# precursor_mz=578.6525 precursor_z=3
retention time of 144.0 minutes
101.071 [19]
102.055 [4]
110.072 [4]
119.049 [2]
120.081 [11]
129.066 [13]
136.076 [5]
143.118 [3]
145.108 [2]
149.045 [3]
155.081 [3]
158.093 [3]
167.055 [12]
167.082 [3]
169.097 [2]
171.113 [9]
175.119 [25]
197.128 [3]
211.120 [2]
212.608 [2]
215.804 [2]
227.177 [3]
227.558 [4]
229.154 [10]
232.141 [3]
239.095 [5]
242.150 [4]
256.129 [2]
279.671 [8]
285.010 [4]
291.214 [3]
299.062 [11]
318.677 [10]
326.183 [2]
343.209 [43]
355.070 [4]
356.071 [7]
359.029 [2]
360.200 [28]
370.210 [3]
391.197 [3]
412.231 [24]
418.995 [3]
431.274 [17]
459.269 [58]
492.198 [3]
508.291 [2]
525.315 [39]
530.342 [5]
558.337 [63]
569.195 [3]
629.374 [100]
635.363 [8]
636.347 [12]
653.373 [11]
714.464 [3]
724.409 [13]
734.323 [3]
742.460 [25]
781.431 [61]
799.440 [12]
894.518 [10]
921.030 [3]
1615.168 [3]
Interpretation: (+144.10)-SQVVALLGAQLS(+79.97)PAR
Assignment confidence: 0.99
Other candidates: none
Theoretical neutral mass: 1732.9359 Da | Precursor error: -0.1 ppm | Intensity explained: 77% | Cleavages seen: 8 of 14 | Protein match: Chloride channel protein 2 (Clcn2, Q9R0A1) | Protein positions: 638-652 | Neutral mass: 1732.936 Da | Order taken from the database: L7-S12, P13-A14
Fragment annotation: 629.374 is b5 | 558.337 is b4 | 781.431 is y8-H3PO4 | 459.269 is b3 | 343.209 is y3 | 525.315 is y5-H3PO4 | 360.200 is b2 | 175.119 is y1 | 742.460 is b6 | 412.231 is y4-H3PO4 | 101.071 is immonium Q | 431.274 is a3 | 724.409 is y7-H3PO4 | 129.066 is int(GA) | 653.373 is y6-H3PO4 | 894.518 is y9-H3PO4 | 171.113 is int(VA) | 530.342 is a4 | 242.150 is int(QL) | 492.198 is y4-H2O | 714.464 is a6 | 232.141 is b1 | 734.323 is y6-NH3 | 158.093 is y1-NH3 | 227.177 is int(LL) | 370.210 is int(LGAQ) | 143.118 is int(VA-CO) | 169.097 is int(PA) | 326.183 is y3-NH3 | 145.108 is whole tag

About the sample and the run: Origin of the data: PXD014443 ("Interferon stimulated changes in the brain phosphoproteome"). Sample organism: Mus musculus. Recorded for this sample: material: primary astrocytes; extract: singly phosphorylated peptides; fraction: 2. Protease used: trypsin. Spectrometer: Q Exactive.